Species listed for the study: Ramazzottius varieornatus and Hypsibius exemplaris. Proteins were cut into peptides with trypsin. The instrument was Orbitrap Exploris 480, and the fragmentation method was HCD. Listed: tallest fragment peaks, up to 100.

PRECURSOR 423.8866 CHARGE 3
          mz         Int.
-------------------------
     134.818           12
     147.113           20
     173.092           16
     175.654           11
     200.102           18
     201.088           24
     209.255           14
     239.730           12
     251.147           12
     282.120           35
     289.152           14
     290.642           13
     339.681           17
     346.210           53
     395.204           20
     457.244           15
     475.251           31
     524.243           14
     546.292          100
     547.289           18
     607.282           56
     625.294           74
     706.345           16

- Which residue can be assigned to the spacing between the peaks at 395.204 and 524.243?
  The peaks are 129.039 apart, matching glutamate (E) with residue mass 129.043.

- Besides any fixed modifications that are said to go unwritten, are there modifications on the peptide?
  No reportable modification.

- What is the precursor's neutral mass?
  Neutral mass: 1268.638 Da; formula: (m/z − 1.00728) × 3.

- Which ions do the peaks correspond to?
  147.113 = y1; 346.210 = y3; 475.251 = y4; 546.292 = y5; 282.120 = b3; 395.204 = b4; 524.243 = b5; 625.294 = b6; 457.244 = y4-H2O; 607.282 = b6-H2O; 706.345 = b7-H2O; 173.092 = AE-CO internal; 200.102 = AQ internal; 201.088 = AE internal

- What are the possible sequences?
  1. SGHLETVAEAQK (99%)